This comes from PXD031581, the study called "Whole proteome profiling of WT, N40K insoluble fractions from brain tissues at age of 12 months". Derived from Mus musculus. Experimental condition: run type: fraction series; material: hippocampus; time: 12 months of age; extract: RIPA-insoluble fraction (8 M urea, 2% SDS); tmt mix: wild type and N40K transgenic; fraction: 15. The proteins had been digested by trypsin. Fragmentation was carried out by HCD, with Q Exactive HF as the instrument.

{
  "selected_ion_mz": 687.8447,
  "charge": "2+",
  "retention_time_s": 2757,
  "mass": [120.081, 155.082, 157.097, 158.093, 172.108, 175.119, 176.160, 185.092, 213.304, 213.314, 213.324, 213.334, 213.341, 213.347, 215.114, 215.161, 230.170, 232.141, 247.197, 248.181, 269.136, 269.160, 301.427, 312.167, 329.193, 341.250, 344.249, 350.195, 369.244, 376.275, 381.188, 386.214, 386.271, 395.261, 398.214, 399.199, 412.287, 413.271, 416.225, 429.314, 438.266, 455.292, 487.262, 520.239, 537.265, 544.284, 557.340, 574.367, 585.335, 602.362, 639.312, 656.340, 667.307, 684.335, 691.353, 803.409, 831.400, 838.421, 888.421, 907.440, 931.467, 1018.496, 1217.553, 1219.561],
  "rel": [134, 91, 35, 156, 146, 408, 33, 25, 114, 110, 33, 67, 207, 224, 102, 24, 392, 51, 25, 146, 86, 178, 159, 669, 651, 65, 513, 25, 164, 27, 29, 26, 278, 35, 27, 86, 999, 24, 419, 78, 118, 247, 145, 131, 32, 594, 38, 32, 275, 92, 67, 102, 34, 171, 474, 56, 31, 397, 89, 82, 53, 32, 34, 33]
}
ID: [TMT6plex]-RC[Trioxidation]FFGASPGR (90%)
Modified residues: a TMT 6/10/11-plex tag on the N-terminus and trioxidation on C2
Molecular formula: C56[13C]4H92N17[15N]O17S
Share of listed intensity explained: 55%
Cleavages seen: 9 of 9
Protein: Protein kinase C gamma type (Prkcg, P63318)
Taxon: Mus musculus
Measured neutral mass: 1373.675 Da
Matched peaks: 175.119 y(1)+, 232.141 y(2)+, 329.193 y(3)+, 416.225 y(4)+, 487.262 y(5)+, 544.284 y(6)+, 691.353 y(7)+, 838.421 y(8)+, 386.271 b(1)+, 537.265 b(2)+, 684.335 b(3)+, 831.400 b(4)+, 888.421 b(5)+, 158.093 y(1)-NH3+, 215.114 y(2)-NH3+, 312.167 y(3)-NH3+, 398.214 y(4)-H2O+, 399.199 y(4)-NH3+, 520.239 b(2)-NH3+, 667.307 b(3)-NH3+, 656.340 a(3)+, 803.409 a(4)+, 155.082 internal PG, 157.097 internal SP-CO, 185.092 internal SP, 120.081 immonium F, 230.170 tag ion